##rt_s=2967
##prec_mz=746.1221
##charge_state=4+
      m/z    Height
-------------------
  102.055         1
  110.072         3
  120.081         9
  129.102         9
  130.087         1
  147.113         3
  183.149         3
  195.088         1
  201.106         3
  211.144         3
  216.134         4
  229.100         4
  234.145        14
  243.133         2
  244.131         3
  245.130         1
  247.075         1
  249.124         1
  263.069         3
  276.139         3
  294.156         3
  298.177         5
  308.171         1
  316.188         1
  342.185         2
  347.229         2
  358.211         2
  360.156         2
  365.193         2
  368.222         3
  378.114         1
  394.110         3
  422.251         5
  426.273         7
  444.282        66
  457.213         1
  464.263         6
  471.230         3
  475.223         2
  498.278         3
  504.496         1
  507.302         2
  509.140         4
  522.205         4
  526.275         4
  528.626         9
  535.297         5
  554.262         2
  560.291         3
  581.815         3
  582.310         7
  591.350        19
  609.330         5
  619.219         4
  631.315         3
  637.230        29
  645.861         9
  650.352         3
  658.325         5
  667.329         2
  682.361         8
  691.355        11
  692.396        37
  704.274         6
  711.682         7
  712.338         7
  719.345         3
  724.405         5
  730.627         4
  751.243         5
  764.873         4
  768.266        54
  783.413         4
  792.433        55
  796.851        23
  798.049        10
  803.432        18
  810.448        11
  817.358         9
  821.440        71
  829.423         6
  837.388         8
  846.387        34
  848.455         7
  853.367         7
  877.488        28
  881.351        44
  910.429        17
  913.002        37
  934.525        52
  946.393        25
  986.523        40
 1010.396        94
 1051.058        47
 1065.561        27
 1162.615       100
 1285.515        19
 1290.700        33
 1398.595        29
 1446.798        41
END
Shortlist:
1. KDM(ox)MDMLEFAGLHGVKPMIETFPLSK	55%
2. KDMM(ox)DMLEFAGLHGVKPMIETFPLSK	40%
Too few site-determining ions to place the modification firmly.
Observed mass: 2980.459 Da
Identified fragments for the leading candidate: 1162.615 y10, 1010.396 b8, 821.440 y7, 444.282 y4, 792.433 y14^2+, 768.266 b6, 934.525 y8, 1051.058 y19^2+, 881.351 b7, 1446.798 y13, 986.523 y18^2+, 692.396 y6, 913.002 y17^2+, 846.387 b15^2+, 1290.700 y11, 1398.595 b12, 637.230 b5, 877.488 y16^2+, 1065.561 y9, 796.851 b14^2+, 591.350 y5, 1285.515 b11, 803.432 y7-H2O, 910.429 b16^2+, 234.145 y2, 817.358 b7-CH4SO, 645.861 y11^2+, 120.081 imm. F, 129.102 y1-H2O, 528.626 y14^3+, 837.388 b15-H2O^2+, 426.273 y4-H2O, 704.274 b6-CH4SO, 298.177 int(PLS), 422.251 int(HGVK), 751.243 b6-NH3, 509.140 int(DM(ox)MD), 216.134 a2, 229.100 int(PM), 619.219 b5-H2O, 522.205 b4, 719.345 int(PMIETF), 471.230 int(PMIE), 581.815 y10^2+, 147.113 y1, 211.144 int(PL), 244.131 b2, 110.072 imm. H, 294.156 int(HGV), 394.110 int(DM(ox)M), 183.149 int(PL-CO), 263.069 int(DM(ox)), 201.106 int(PM-CO), 347.229 y3, 243.133 int(LE), 475.223 int(MIET), 342.185 int(PMI), 358.211 int(FPL), 365.193 int(GLHG), 360.156 int(DML), 247.075 int(MD), 308.171 int(GLH), 378.114 int(MDM), 130.087 y1-NH3, 102.055 imm. E, 249.124 int(TF), 195.088 int(HG), 245.130 int(ML)

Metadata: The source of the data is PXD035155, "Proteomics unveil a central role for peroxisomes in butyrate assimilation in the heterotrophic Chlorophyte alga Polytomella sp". The origin of the sample is Polytomella sp. SAG 198.80. Conditions of this sample: strain: SAG 198.80; material: cells; medium: HBP medium with butyrate (1 gC/L); time: exponential growth phase. The proteins were cleaved with trypsin. Data were collected on Q Exactive HF.